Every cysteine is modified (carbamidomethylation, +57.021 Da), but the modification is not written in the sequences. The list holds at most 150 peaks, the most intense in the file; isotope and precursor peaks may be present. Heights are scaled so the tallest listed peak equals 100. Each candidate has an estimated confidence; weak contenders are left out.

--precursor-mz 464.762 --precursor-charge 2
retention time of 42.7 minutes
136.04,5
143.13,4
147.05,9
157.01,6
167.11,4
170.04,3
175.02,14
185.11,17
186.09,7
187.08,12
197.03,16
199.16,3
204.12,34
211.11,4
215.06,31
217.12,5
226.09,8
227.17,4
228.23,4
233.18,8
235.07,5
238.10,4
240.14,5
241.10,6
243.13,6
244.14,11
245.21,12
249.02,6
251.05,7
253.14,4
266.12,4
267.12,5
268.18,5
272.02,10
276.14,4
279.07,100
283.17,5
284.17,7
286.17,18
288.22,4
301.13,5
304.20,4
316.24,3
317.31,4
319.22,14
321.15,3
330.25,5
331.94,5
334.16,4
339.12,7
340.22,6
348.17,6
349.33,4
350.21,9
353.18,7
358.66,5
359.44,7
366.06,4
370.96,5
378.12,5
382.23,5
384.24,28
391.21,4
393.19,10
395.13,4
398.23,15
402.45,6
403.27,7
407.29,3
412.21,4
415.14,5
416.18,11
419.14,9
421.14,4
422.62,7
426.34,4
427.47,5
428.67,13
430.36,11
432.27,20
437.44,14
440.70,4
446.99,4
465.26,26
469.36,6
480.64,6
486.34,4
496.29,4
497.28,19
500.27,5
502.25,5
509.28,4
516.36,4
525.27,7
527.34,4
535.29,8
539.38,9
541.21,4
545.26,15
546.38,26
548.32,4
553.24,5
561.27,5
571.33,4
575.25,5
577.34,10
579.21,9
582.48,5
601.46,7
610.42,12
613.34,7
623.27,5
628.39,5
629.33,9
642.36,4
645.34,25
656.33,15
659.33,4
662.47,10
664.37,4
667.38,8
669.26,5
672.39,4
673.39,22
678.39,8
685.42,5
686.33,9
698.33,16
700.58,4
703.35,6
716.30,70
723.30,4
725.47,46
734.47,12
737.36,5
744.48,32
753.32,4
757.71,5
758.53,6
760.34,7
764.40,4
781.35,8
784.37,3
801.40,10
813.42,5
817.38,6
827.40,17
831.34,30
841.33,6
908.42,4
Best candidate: PSAQIIDGK
ID confidence: confident
Monoisotopic mass: 927.5025 Da; Share of listed intensity explained: 24%; Bond coverage: 8 of 8; Protein: C-1-tetrahydrofolate synthase, cytoplasmic, putative (DHCH1, B8Y658); Taxon: Leishmania donovani; Neutral mass: 927.509 Da
Explained peaks: 147.05: y1+, 204.12: y2+, 319.22: y3+, 432.27: y4+, 545.26: y5+, 673.39: y6+, 744.48: y7+, 831.34: y8+, 185.11: b2+, 384.24: b4+, 497.28: b5+, 610.42: b6+, 725.47: b7+, 187.08: y2-NH3+, 527.34: y5-H2O+, 656.33: y6-NH3+, 813.42: y8-H2O+, 167.11: b2-H2O+, 238.10: b3-H2O+, 764.40: b8-H2O+

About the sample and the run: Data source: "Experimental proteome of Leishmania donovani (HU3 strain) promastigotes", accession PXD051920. Biological source: Leishmania donovani. Recorded for this sample: strain: HU3; material: promastigote cells; time: mid-logarithmic growth phase; medium: RPMI with 10% fetal bovine serum and hemin. Peptides were produced with trypsin as the protease. The peptides were measured on LTQ Orbitrap Velos. Fragment m/z values are accurate only to about 0.5.